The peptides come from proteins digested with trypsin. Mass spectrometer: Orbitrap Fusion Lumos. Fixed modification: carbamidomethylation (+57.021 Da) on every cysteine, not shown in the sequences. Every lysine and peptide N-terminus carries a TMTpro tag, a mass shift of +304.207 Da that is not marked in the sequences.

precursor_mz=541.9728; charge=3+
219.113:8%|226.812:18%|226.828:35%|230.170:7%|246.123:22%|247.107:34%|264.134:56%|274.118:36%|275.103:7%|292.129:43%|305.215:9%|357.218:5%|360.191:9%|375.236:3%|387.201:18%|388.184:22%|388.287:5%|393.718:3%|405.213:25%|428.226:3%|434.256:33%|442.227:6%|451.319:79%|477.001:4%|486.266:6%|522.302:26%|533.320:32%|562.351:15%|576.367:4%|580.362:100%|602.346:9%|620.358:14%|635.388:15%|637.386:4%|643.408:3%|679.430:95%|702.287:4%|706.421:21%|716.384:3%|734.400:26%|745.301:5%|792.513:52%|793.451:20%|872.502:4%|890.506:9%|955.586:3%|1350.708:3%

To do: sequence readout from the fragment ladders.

The precursor at m/z 541.9728 with charge 3+ has a neutral mass of 1622.897 Da.

For the y series, read from the C-terminus and start from water plus a proton (19.018):
y 375.236: +356.218 = a gap of unknown composition
y 522.302: +147.066 = F
y 635.388: +113.086 = L/I
y 706.421: +71.033 = A
y 793.451: +87.030 = S
y 890.506: +97.055 = P
MH+ exceeds the last y ion by 733.40, corresponding to a gap of unknown composition

b series, reading in from the N-terminus, initial value a proton (1.007):
b1 434.256: +433.249 = E with the terminal +304.21
b2 533.320: +99.064 = V
b3 620.358: +87.038 = S
b4 734.400: +114.042 = N

These steps get as far as EVSNPSALF{356.218}, leaving the gaps open. L is written for L/I.

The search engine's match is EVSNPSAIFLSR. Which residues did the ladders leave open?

356.218 = LSR (calculated 356.217)
The whole peptide comes to 1622.895 Da, against 1622.897 measured.

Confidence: 99%
Assigned peaks: {"305.22": "whole tag", "357.22": "y3-H2O+", "375.24": "y3+", "434.26": "b1+", "522.30": "y4+", "533.32": "b2+", "602.35": "b3-H2O+", "620.36": "b3+", "635.39": "y5+", "706.42": "y6+", "716.38": "b4-H2O+", "734.40": "b4+", "793.45": "y7+", "872.50": "y8-H2O+", "890.51": "y8+"}